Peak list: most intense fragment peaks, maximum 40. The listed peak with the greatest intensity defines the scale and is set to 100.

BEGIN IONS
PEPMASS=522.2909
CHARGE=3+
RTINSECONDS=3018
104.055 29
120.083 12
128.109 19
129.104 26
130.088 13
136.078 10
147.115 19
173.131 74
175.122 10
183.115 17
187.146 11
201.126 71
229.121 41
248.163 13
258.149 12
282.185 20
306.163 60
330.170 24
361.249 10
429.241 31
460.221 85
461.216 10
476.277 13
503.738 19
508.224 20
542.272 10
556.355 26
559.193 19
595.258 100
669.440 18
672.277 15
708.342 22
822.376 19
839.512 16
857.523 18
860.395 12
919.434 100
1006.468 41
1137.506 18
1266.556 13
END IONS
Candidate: KSGLLGLSTISSDMR [about even]; alternatively KSGLLGISTISSDMR [about even]
The I/L forms fit the peaks equally well.
Fragment assignments (first sequence):
  104.055 imm M
  175.122 y1
  258.149 int(SGL)
  306.163 y2
  508.224 y4
  556.355 b6
  595.258 y5
  669.440 b7
  708.342 y6
  839.512 b9-H2O
  857.523 b9

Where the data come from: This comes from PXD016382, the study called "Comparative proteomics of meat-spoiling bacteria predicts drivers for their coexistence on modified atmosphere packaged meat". Sample details: material: bacterial cells; medium: meat simulation medium; time: exponential growth phase. Proteins were digested with trypsin. Instrument: Q Exactive HF-X (fragmentation by HCD).